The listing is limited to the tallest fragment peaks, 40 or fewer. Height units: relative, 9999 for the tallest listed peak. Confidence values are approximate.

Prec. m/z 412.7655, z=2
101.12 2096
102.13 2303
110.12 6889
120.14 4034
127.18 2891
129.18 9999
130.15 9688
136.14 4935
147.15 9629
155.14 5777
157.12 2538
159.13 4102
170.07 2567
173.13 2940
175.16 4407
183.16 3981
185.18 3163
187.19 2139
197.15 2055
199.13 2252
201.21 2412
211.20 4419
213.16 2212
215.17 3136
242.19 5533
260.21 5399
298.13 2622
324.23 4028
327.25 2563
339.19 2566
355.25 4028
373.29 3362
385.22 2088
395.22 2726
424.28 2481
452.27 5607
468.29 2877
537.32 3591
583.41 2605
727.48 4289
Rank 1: PGSPIILK [confident, 99%]
Modified residues: none
Monoisotopic mass: 823.5167 Da
Error: -0.4 ppm
Matched intensity: 41%
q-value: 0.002
Protein: Plexin-A2 (Plxna2, P70207)
Protein positions: 1158-1165
Taxon: Mus musculus
Observed mass: 823.516 Da
Residues whose order the peaks leave open: none
Peak labels:
y1: 147.15
y2: 260.21
y3: 373.29
y5: 583.41
y7: 727.48
b2: 155.14
b4: 339.19
b5: 452.27
y1-H2O: 129.18
y3-H2O: 355.25
a2: 127.18
a5: 424.28
b3 or y2-H2O: 242.19

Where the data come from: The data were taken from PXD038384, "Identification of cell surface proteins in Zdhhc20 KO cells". Species: Mus musculus. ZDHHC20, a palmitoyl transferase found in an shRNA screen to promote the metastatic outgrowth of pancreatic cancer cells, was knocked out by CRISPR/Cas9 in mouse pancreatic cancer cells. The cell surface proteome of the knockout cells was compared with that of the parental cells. The sample: material: pancreatic cancer cells; genotype: wild type (parental); extract: cell surface biotinylation enrichment. Proteins were subjected to digestion with trypsin. The measurements used Orbitrap Fusion Lumos as the mass spectrometer and HCD for fragmentation. Fragment m/z values are accurate only to about 0.5.